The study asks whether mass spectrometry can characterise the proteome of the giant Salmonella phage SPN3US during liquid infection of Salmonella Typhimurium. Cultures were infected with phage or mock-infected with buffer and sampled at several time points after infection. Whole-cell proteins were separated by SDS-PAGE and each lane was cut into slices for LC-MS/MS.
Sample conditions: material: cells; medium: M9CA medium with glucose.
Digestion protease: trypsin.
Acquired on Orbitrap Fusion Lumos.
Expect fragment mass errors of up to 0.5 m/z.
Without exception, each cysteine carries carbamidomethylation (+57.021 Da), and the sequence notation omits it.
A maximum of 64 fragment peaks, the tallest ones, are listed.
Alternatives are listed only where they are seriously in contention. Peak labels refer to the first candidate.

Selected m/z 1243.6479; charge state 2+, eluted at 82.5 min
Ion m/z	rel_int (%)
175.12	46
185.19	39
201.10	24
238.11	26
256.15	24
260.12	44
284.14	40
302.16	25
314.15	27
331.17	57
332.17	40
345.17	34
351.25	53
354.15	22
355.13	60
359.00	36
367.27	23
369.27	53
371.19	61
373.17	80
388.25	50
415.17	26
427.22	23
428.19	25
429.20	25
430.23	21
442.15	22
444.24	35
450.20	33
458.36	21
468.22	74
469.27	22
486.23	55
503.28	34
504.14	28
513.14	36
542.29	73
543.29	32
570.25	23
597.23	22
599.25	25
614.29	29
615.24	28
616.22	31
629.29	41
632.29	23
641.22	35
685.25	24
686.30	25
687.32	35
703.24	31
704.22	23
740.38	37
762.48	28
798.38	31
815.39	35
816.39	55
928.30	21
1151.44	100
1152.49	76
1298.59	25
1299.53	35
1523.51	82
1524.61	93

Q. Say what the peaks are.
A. {"175.12": "y1", "371.19": "y3", "542.29": "y5", "641.22": "y6", "740.38": "y7", "1298.59": "y12", "685.25": "y13++", "762.48": "y15++", "185.19": "b2", "486.23": "b5", "816.39": "b8", "256.15": "y2-H2O", "354.15": "y3-NH3", "468.22": "b5-H2O", "599.25": "b6-H2O", "798.38": "b8-H2O", "458.36": "a5", "1151.44": "y11 or y22++", "469.27": "b5-H2O isotope", "543.29": "y5 isotope"}

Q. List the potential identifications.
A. {"IATTVMQAFPGAFPNAEVVGNPVR": 0.99}

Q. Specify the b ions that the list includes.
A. b2, b5 and b8.

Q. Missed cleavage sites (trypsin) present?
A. None were missed.